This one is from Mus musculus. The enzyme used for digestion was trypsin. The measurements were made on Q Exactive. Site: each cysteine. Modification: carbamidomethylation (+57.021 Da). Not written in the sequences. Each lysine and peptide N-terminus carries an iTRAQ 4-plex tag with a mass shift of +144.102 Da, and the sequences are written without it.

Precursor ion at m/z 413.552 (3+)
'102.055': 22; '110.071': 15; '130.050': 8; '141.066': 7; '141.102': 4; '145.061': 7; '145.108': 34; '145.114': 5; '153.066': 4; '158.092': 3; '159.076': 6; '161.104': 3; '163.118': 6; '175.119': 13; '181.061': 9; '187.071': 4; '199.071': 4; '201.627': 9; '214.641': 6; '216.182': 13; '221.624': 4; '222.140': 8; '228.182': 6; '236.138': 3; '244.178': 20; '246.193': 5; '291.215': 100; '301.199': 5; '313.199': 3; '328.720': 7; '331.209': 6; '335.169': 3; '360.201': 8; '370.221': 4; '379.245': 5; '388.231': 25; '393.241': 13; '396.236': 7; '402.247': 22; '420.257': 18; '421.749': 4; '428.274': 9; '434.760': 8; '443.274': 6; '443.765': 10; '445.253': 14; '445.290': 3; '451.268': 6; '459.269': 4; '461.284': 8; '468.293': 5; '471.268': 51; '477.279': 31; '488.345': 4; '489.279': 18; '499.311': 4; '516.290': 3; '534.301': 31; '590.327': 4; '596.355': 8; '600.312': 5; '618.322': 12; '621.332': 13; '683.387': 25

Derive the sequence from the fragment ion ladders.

Neutral mass 1237.634 Da (precursor m/z 413.552, 3+).

The y ions, taken from the C-terminus, build up from water plus a proton (19.018):
y1 291.215: +272.197 = K(+144.10)
y2 420.257: +129.042 = E
y3 477.279: +57.022 = G
y4 534.301: +57.022 = G
y5 621.332: +87.031 = S
From the end of the y ladder to the whole peptide (MH+): 617.31 = an unread stretch

We read the b series from the N-terminus, starting from a proton (1.007):
b1 244.178: +243.171 = V with the terminal +144.10
b2 331.209: +87.031 = S
b3 388.231: +57.022 = G
b4 489.279: +101.048 = T
b5 618.322: +129.043 = E

Peptide: VSGTESGGEK | calculated mass: 1237.639 Da.

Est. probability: 99%
Annotation: y1+ = 291.215, y2+ = 420.257, y3+ = 477.279, y4+ = 534.301, y5+ = 621.332, b1+ = 244.178, b2+ = 331.209, b3+ = 388.231, b4+ = 489.279, b5+ = 618.322, y2-H2O+ = 402.247, y2-H2O++ = 201.627, y3-H2O+ = 459.269, y4-H2O+ = 516.290, b2-H2O+ = 313.199, b3-H2O+ = 370.221, b4-H2O+ = 471.268, b5-H2O+ = 600.312, a1+ = 216.182, a4+ = 461.284, a5+ = 590.327, GT-H2O internal = 141.066, SG internal = 145.061, GT internal = 159.076, GE internal = 187.071, E immonium = 102.055, cleaved tag = 145.108